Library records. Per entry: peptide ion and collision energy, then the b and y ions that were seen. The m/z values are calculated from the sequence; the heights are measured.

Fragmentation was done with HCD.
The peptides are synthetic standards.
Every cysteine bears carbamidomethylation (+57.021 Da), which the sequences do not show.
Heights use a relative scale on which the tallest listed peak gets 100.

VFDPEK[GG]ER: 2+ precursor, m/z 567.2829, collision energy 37
772.39   100 y5
386.70   23 y5++
887.42   21 y6
546.30   13 y3
675.34   12 y4
175.12   8 y1
247.14   6 b2
1034.49   5 y7
304.16   3 y2
362.17   3 b3

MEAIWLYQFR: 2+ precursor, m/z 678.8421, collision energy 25
912.47   100 y6
332.13   91 b3
261.09   44 b2
613.31   41 y4
726.39   41 y5
1096.59   26 y8
445.21   21 b4
1025.56   17 y7
450.25   10 y3
631.29   10 b5
322.19   7 y2
456.74   5 y6++
744.37   5 b6
1225.64   4 y9
175.12   3 y1
513.28   2 y7++
907.44   1 b7

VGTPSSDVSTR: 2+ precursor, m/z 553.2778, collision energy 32
424.71   100 y8++
848.41   69 y8
751.36   33 y7
664.33   22 y6
157.10   14 b2
462.27   14 y4
475.23   14 y9++
258.14   12 b3
1006.48   11 y10
363.20   9 y3
577.29   8 y5
175.12   2 y1
830.39   2 b9
949.46   2 y9
276.17   1 y2

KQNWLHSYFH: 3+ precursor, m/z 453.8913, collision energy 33
156.08   100 y1
303.15   23 y2
553.24   23 y4
345.65   17 y5++
690.30   16 y5
466.21   8 y3
404.22   5 b6++
447.73   5 b7++
557.28   5 b4
670.37   5 b5
552.26   4 y8++
803.38   4 y6
402.20   3 y6++
495.24   3 y7++
257.16   2 b2
371.20   2 b3
616.29   2 y9++
989.46   1 y7

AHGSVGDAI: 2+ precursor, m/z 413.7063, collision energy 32
132.10   100 y1
624.27   74 b7
209.10   69 b2
203.14   32 y2
266.12   23 b3
695.31   23 b8
353.16   22 b4
452.23   17 b5
509.25   16 b6

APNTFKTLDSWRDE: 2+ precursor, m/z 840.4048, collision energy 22
692.30   100 y5
988.51   93 b9
766.88   86 b13++
1021.46   76 y8
756.36   72 y12++
804.89   66 y13++
1149.55   44 y9
659.35   37 b6
531.26   31 b5
709.36   26 b12++
807.33   26 y6
1296.62   24 y10
873.48   23 b8
384.19   22 b4
699.34   22 y11++
920.41   19 y7
148.06   11 y1
1397.67   10 y11
419.19   9 y3
169.10   8 b2

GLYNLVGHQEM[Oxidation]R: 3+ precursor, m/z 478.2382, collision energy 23
631.80   100 y10++
550.27   34 y9++
436.71   17 y7++
493.25   15 y8++
387.17   12 y6++
171.11   9 b2
773.34   5 y6
334.18   2 b3
358.66   2 y5++
579.26   2 y4
561.30   1 b5
872.40   1 y7